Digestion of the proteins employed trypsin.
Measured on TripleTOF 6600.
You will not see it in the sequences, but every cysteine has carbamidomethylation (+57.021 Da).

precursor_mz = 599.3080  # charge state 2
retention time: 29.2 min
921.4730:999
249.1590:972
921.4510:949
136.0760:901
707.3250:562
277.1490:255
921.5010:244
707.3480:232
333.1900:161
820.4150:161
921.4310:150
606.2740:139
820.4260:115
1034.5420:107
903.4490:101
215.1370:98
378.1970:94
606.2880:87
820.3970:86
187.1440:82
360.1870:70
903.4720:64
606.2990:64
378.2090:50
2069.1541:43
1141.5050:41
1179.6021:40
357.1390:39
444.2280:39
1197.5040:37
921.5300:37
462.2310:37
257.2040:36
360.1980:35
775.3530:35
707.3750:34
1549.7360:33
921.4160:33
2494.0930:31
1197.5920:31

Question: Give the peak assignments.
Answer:
333.1900	y_2
462.2310	y_3
606.2880	y_5
707.3250	y_6
820.4150	y_7
921.4730	y_8
1034.5420	y_9
277.1490	b_2
378.1970	b_3
444.2280	y_3-H2O
903.4490	y_8-H2O
360.1870	b_3-H2O
249.1590	a_2
187.1440	LT-CO internal
215.1370	LT internal
136.0760	imm Y

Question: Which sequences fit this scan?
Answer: YLTLTGSEWK - confident